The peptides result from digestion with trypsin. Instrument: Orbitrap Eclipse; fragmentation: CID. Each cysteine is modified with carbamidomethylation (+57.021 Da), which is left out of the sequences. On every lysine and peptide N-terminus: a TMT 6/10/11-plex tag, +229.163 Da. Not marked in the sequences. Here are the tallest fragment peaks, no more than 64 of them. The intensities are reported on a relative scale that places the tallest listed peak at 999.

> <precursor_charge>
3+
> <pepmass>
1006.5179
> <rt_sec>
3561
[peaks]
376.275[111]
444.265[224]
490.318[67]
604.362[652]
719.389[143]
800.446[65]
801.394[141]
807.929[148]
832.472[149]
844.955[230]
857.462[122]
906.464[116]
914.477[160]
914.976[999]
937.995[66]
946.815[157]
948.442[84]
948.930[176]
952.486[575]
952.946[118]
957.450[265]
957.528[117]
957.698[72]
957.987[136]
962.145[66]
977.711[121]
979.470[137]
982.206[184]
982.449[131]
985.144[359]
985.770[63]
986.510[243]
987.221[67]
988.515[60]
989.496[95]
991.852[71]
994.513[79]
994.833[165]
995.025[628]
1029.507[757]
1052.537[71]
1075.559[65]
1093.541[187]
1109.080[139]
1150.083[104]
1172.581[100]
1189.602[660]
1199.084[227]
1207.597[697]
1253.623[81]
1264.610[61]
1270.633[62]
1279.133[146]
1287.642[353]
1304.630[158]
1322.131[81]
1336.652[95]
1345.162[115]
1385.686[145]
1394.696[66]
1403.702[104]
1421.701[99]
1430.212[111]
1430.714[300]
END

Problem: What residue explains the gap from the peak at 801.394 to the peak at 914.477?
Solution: Observed 113.083, residue mass 113.084, matched to leucine or isoleucine (L/I).

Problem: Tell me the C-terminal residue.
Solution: That is lysine (K).

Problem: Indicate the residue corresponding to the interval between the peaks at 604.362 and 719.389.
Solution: The peaks are 115.027 apart, matching aspartate (D) with residue mass 115.027.

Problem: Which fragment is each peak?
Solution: [(376.28, "y1"), (490.32, "y2"), (604.36, "y3"), (719.39, "y4"), (832.47, "y5"), (1075.56, "y7"), (1189.60, "y8"), (1304.63, "y9"), (1403.70, "y10"), (938.00, "y12 2+"), (995.03, "y13 2+"), (1052.54, "y14 2+"), (1109.08, "y15 2+"), (1287.64, "y18 2+"), (1345.16, "y19 2+"), (444.27, "b2"), (801.39, "b5"), (914.48, "b6"), (1029.51, "b7"), (807.93, "b10 2+"), (857.46, "b11 2+"), (914.98, "b12 2+"), (1093.54, "b15 2+"), (1150.08, "b16 2+"), (1207.60, "b17 2+"), (1264.61, "b18 2+"), (1172.58, "y8-NH3"), (1385.69, "y10-H2O"), (986.51, "y13-NH3 2+"), (1279.13, "y18-NH3 2+"), (1336.65, "y19-NH3 2+"), (906.46, "b12-NH3 2+"), (1199.08, "b17-NH3 2+")]

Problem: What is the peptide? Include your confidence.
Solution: VDNNEIDNNKVDNNEIDNNK
ID confidence: almost certain
Next best: nothing close

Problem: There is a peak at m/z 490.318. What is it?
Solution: m/z: 490.318 | Ion: y2 | Description: the last 2 residues (NK), charge 1+

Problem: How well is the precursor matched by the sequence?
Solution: The error is +0.4 ppm relative to the theoretical m/z of 1006.5175.

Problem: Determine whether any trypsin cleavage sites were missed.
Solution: 1, located after K10.